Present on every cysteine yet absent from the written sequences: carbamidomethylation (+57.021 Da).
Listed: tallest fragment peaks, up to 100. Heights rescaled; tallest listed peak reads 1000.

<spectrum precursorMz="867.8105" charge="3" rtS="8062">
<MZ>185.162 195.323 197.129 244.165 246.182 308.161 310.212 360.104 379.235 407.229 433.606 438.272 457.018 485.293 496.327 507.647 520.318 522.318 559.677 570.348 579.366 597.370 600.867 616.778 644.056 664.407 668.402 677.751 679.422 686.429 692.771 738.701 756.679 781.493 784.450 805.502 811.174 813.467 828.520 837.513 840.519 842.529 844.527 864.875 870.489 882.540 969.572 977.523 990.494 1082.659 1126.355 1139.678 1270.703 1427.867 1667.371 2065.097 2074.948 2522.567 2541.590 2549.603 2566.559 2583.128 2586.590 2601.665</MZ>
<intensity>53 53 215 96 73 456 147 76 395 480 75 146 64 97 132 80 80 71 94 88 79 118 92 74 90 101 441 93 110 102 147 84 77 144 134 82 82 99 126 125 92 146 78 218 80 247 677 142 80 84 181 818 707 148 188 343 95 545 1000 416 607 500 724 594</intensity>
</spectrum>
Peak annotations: 246.182 = y2 +VK, 496.327 = y4 +HL, 597.370 = y5 +T, 668.402 = y6 +A, 781.493 = y7 +I, 882.540 = y8 +T, 969.572 = y9 +S, 485.293 = y9 2+, 1082.659 = y10 +L, 1139.678 = y11 +G, 570.348 = y11 2+, 1270.703 = y12 +M, 784.450 = y15 2+ +PSL, 308.161 = b3 +[-17.0265]-QVP, 407.229 = b4 +V, 520.318 = b5 +L, 977.523 = b9, 579.366 = y5-H2O, 2065.097 = y20-NH3, 379.235 = a4, 310.212 = int. PVL, 438.272 = int. PVLQ
Rank 1: [-17.0265]-QVPVLQTNNGPSLMGLSTIATHLVK
P(correct): 99%
Modified residues: cyclisation to pyroglutamate on the N-terminus | Molecular formula: C115H193N31O35S | Precursor error: +3.9 ppm | Cleavages seen: 15 of 24 | Taxon: Rattus norvegicus | Residues the ladder does not order: Q1-P3, Q6-N9, P11-L13, H22-L23, V24-K25

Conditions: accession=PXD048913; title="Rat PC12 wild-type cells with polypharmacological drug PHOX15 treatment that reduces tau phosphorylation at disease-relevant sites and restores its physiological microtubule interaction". Source organism: Rattus norvegicus. Proteolytic enzyme: trypsin. Acquired on Q Exactive.